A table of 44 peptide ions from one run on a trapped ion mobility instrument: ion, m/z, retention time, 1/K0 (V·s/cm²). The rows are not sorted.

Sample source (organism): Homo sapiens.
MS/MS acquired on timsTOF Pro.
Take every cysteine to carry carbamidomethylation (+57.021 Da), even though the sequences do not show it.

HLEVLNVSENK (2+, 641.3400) RT 35.7 min; 1/K0 = 0.935
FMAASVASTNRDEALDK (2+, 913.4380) RT 39.4 min; 1/K0 = 1.181
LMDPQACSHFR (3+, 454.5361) RT 33.8 min; 1/K0 = 0.779
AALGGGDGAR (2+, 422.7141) RT 7.8 min; 1/K0 = 0.775
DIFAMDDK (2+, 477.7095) RT 50.8 min; 1/K0 = 0.821
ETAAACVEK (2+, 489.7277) RT 14.9 min; 1/K0 = 0.820
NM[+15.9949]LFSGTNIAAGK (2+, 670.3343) RT 47.0 min; 1/K0 = 0.963
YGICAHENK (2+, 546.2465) RT 15.6 min; 1/K0 = 0.876
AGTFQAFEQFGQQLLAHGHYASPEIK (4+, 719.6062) RT 87.5 min; 1/K0 = 0.967
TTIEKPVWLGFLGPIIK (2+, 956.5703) RT 96.3 min; 1/K0 = 1.175
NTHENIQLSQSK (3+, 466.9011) RT 18.9 min; 1/K0 = 0.775
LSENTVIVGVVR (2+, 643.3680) RT 60.1 min; 1/K0 = 0.947
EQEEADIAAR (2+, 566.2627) RT 23.6 min; 1/K0 = 0.888
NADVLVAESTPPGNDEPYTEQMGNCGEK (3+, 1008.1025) RT 58.3 min; 1/K0 = 1.035
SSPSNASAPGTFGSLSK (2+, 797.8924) RT 40.0 min; 1/K0 = 1.052
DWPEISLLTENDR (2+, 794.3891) RT 84.8 min; 1/K0 = 1.035
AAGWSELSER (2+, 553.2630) RT 39.6 min; 1/K0 = 0.884
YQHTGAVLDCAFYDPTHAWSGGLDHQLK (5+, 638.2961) RT 68.1 min; 1/K0 = 0.920
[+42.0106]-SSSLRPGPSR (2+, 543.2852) RT 23.8 min; 1/K0 = 0.882
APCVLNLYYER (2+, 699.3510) RT 61.7 min; 1/K0 = 1.002
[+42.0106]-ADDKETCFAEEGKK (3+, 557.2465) RT 21.6 min; 1/K0 = 0.816
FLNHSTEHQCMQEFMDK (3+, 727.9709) RT 41.1 min; 1/K0 = 0.901
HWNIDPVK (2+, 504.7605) RT 36.1 min; 1/K0 = 0.836
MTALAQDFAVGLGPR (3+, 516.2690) RT 72.7 min; 1/K0 = 0.835
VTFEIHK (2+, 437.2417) RT 29.2 min; 1/K0 = 0.788
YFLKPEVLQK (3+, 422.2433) RT 47.0 min; 1/K0 = 0.815
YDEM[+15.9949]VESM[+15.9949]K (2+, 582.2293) RT 19.9 min; 1/K0 = 0.874
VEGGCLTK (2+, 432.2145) RT 13.8 min; 1/K0 = 0.765
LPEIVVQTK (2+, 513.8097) RT 47.3 min; 1/K0 = 0.875
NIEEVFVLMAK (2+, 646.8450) RT 84.6 min; 1/K0 = 0.977
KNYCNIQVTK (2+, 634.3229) RT 22.8 min; 1/K0 = 0.935
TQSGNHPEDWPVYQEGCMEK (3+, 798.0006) RT 45.6 min; 1/K0 = 0.921
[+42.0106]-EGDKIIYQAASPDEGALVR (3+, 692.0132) RT 88.4 min; 1/K0 = 0.957
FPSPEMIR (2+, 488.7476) RT 49.7 min; 1/K0 = 0.843
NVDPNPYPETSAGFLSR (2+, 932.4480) RT 59.3 min; 1/K0 = 1.090
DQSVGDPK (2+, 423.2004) RT 7.1 min; 1/K0 = 0.773
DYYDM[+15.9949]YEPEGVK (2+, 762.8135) RT 48.4 min; 1/K0 = 1.037
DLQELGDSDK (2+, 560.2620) RT 33.6 min; 1/K0 = 0.873
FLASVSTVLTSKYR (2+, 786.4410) RT 59.8 min; 1/K0 = 1.135
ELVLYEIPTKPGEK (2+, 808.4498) RT 57.3 min; 1/K0 = 1.077
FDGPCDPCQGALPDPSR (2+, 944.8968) RT 50.5 min; 1/K0 = 1.097
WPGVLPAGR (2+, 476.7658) RT 52.1 min; 1/K0 = 0.830
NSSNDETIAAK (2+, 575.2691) RT 14.2 min; 1/K0 = 0.867
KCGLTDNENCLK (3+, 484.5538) RT 24.1 min; 1/K0 = 0.764